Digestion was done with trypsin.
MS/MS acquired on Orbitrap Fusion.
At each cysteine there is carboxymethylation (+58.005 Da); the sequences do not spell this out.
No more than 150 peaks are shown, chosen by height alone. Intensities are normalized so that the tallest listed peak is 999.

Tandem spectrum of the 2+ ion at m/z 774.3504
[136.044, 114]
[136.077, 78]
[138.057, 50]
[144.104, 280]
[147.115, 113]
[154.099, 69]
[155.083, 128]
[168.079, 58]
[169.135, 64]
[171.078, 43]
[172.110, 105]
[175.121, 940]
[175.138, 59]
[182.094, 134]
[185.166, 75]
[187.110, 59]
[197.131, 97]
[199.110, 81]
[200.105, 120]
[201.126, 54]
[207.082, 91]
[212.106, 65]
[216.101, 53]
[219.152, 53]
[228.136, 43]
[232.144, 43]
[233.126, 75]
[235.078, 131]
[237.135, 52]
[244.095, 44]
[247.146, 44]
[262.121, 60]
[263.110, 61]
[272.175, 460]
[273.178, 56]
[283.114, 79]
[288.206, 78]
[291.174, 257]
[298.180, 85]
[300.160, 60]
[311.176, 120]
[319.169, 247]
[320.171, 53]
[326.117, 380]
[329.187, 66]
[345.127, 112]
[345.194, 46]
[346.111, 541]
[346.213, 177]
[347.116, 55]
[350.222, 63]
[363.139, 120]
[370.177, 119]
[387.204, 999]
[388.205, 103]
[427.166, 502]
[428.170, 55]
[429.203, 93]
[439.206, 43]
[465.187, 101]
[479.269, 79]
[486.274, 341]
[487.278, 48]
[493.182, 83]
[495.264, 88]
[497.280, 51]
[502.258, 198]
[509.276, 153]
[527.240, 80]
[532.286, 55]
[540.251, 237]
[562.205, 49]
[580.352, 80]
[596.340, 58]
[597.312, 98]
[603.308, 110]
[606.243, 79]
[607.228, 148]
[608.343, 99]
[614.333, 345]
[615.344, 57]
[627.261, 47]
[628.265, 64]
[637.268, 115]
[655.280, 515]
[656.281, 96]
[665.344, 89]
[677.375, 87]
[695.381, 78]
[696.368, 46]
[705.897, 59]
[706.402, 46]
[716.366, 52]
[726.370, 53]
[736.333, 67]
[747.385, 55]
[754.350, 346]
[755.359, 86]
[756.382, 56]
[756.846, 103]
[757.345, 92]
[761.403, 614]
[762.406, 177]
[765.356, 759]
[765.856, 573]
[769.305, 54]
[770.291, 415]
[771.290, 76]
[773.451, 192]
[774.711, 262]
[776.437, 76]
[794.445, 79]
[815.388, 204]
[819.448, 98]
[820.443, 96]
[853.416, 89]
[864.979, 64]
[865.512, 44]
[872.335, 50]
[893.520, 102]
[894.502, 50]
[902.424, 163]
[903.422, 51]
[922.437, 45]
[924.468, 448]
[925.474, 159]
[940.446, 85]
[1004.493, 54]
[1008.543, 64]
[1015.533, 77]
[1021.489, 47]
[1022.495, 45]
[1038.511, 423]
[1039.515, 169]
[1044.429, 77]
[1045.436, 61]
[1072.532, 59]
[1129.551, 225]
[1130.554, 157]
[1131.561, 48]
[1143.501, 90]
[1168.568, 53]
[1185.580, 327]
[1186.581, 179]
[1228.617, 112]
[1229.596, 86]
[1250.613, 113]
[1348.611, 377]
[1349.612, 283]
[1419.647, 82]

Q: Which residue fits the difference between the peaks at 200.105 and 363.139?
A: Here the gap is 163.034, a match for methionine (M) with dioxidation with its residue mass of 163.030.

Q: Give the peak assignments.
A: 175.121 [y1 +R] | 387.204 [y3 +PD] | 486.274 [y4 +V] | 614.333 [y5 +Q] | 761.403 [y6 +F] | 924.468 [y7 +Y] | 1038.511 [y8 +N] | 1185.580 [y9 +F] | 1348.611 [y10 +M[Dioxidation]] | 1419.647 [y11 +A] | 200.105 [b2 +QA] | 363.139 [b3 +M[Dioxidation]] | 370.177 [y3-NH3] | 597.312 [y5-NH3] | 1021.489 [y8-NH3] | 1168.568 [y9-NH3] | 182.094 [b2-H2O] | 345.127 [b3-H2O] | 346.111 [b3-NH3] | 493.182 [b4-NH3] | 606.243 [b5-H2O] | 607.228 [b5-NH3] | 769.305 [b6-H2O] | 770.291 [b6-NH3] | 1044.429 [b8-H2O] | 1143.501 [b9-H2O] | 172.110 [a2] | 765.356 [precursor-H2O(2+)] | 169.135 [internal VP-CO] | 197.131 [internal VP] | 207.082 [internal AM[Dioxidation]-CO] | 228.136 [internal QV] | 235.078 [internal AM[Dioxidation]] | 262.121 [internal FN] | 439.206 [internal YFQ] | 136.077 [imm Y] | 347.116 [b3-NH3 iso1] | 388.205 [y3 iso1] | 487.278 [y4 iso1] | 762.406 [y6 iso1] | 765.856 [precursor-H2O(2+) iso1] | 771.290 [b6-NH3 iso1] | 925.474 [y7 iso1] | 1022.495 [y8-NH3 iso1] | 1039.515 [y8 iso1] | 1045.436 [b8-H2O iso1] | 1186.581 [y9 iso1] | 1349.612 [y10 iso1]

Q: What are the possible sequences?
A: QAM[Dioxidation]FNYFQVPDR
P(correct): 0.90